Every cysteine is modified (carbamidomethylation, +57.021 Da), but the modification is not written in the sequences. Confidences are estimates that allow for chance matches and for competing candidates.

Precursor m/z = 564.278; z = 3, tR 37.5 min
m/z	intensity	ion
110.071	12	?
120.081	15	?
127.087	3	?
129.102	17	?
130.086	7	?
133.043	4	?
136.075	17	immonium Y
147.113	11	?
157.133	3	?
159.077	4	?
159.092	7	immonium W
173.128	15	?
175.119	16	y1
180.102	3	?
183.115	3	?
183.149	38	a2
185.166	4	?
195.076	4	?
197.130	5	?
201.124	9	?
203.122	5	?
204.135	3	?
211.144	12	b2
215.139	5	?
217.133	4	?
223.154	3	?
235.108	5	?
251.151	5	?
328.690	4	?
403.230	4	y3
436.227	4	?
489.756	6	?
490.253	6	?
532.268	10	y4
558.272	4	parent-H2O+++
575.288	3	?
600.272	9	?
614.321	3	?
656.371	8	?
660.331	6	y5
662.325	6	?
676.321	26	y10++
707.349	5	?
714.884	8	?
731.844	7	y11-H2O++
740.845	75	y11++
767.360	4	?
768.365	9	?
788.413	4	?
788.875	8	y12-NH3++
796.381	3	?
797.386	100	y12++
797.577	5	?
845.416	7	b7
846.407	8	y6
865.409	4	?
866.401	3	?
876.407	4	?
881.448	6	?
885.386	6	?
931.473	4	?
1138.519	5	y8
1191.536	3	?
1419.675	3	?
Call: PLEGRYEWQEVER (99%)
Modified residues: none
Monoisotopic mass: 1689.8111 Da
Intensity explained: 57%
Cleavages seen: 9 of 12
Precursor neutral mass: 1689.812 Da
Residues whose order the peaks leave open: G4-R5, Y6-E7, V11-E12

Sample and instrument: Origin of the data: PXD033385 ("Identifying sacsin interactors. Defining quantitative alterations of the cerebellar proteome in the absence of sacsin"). The study covers Homo sapiens and Mus musculus. Conditions of this sample: strain: C57BL/6; material: cerebellum; genotype: Sacs knockout; extract: whole tissue lysate (8 M urea); method: Orbitrap Exploris 480. Protein cleavage by trypsin. Fragmented using HCD.